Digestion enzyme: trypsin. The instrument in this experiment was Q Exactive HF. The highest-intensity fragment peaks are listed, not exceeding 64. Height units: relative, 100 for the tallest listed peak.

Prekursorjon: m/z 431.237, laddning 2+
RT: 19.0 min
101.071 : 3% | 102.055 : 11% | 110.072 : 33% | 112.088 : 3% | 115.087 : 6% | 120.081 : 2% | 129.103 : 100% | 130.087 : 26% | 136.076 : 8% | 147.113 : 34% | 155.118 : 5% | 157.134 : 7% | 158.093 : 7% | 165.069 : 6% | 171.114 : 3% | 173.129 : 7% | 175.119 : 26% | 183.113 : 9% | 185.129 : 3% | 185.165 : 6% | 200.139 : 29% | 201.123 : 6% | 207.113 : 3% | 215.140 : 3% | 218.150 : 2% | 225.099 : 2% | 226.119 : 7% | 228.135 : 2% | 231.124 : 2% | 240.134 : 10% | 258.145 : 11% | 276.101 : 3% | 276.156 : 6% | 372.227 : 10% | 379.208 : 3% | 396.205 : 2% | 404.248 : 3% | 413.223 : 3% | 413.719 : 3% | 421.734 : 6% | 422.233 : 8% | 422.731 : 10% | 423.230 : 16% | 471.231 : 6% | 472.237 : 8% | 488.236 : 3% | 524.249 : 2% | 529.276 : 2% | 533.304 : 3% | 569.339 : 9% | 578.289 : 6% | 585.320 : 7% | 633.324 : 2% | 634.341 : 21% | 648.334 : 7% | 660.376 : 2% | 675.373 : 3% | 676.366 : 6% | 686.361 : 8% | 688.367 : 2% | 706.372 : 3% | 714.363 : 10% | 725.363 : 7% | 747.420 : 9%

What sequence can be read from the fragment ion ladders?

Precursor: m/z 431.237; charge: 2+; neutral mass: 860.459 Da.

y ions in order from the C-terminus, measured from water plus a proton (19.018):
y1 147.113: +128.095 = K
y2 276.156: +129.043 = E
y3 404.248: +128.092 = K
y5 634.341: +230.093 = a mass that would fit E + T, or M + V
y6 747.420: +113.079 = L/I
Remaining mass between the last y ion and MH+: 114.05 = N

Sequence with mass gaps: NL[gap 230.093]KEK. L stands for leucine or isoleucine, which have the same mass.

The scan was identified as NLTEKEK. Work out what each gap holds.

230.093 = TE (calculated 230.090)
The peptide's calculated mass is 860.460 Da.

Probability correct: 99%
Marked peaks: 102.055 (E immonium), 129.103 (y1-18), 130.087 (y1-17), 147.113 (y1), 200.139 (a2), 228.135 (b2), 258.145 (y2-18), 276.156 (y2), 404.248 (y3), 422.233 (precursor-18(2+)), 488.236 (internal TEKE), 634.341 (y5), 747.420 (y6)